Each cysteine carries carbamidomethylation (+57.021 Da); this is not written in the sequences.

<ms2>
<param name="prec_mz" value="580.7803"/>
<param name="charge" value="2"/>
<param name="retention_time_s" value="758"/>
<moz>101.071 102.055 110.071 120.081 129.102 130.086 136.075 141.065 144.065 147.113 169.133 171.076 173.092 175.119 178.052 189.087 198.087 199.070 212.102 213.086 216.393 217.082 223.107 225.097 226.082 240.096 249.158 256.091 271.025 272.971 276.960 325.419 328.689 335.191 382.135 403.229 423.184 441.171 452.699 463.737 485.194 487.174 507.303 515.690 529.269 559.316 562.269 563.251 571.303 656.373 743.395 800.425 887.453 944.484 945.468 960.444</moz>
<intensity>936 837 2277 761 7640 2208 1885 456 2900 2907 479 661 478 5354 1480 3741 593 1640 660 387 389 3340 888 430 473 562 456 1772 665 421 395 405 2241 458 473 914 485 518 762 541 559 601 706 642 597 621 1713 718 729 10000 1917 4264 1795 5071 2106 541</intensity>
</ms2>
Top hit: DTGSGSPGVVER, 0.99
Mods: none
Elemental formula: C46H77N15O20
Error: -0.8 ppm
Share of listed intensity explained: 51%
Bonds covered: 8 of 11
From protein: Proline-rich protein 30 (PRR30, Q53SZ7)
Protein positions: 183-194
Organism: Homo sapiens
Measured neutral mass: 1159.546 Da
Order taken from the database: D1-T2, G8-V9, V10-E11
Fragment matches:
Imm-E 102.055
y1 175.119
a2 189.087
b2-H2O 199.070
b2 217.082
b3-H2O 256.091
y6++ 328.689
y3 403.229
y10-H2O++ 463.737
b6-H2O 487.174
y5 559.316
y6 656.373
y7 743.395
y8 800.425
y9 887.453
y10 944.484

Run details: The specimen is from Homo sapiens. Sample details: material: ejaculated spermatozoa. The digestion used trypsin. The spectra were recorded with HCD fragmentation.